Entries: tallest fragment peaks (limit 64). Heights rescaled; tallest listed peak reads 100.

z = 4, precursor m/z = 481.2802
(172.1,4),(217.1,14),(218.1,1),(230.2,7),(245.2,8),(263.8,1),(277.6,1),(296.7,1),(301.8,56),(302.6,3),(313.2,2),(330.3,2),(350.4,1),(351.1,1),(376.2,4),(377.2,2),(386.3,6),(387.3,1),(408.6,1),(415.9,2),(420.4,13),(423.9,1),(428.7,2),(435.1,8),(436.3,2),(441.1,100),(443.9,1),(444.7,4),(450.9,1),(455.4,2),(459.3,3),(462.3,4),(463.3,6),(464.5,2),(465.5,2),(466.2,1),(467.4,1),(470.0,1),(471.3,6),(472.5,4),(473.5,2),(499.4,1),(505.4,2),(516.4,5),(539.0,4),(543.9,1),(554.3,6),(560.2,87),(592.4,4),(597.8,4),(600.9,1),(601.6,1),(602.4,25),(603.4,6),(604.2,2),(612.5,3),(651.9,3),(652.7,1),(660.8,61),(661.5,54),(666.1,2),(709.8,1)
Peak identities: y1 at 376.2; y3 at 592.4; y6^2 at 465.5; y7^2 at 539.0; y8^2 at 612.5; y9^2 at 660.8; y9^3 at 441.1; y10^3 at 560.2; b2 at 245.2; b3 at 602.4; b3^2 at 301.8; b9^2 at 666.1; y9-H2O^3 at 435.1; a2 at 217.1; b3+i at 603.4
Putative IDs:
1) MIK(tmt)PFFHSLSEK(tmt)	0.99
Modifications: a TMT 6/10/11-plex tag on K3 and a TMT 6/10/11-plex tag on K12
Precursor mass error: +0.8 ppm
Explained intensity: 68%
Bond coverage: 7 of 11
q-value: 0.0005
Protein: Thioredoxin (TXN, P10599)
Protein positions: 37-48
Taxon: Homo sapiens
Neutral mass: 1921.092 Da
Stretches of unproven order: M1-I2, H7-L9, S10-E11

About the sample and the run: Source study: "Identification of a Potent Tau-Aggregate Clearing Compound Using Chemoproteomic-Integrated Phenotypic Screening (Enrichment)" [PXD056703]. Species sampled: Homo sapiens. Live SH-SY5Y cells treated with probe (5 µM) ± competitor (25 µM) 30 min; lysis, CuAAC click to biotin-azide, MeOH/CHCl3 precipitation, reduction/alkylation, streptavidin enrichment, on-bead trypsin digestion, TMT labelling, fractionation; Orbitrap Fusion Lumos. Conditions of this sample: strain: SH-SY5Y; material: cell lysate; extract: streptavidin enrichment of probe-labelled proteins. The digesting enzyme was trypsin. The mass spectrometer used was Orbitrap Fusion Lumos, with CID as the fragmentation method. Fragment m/z values are accurate only to about 0.5.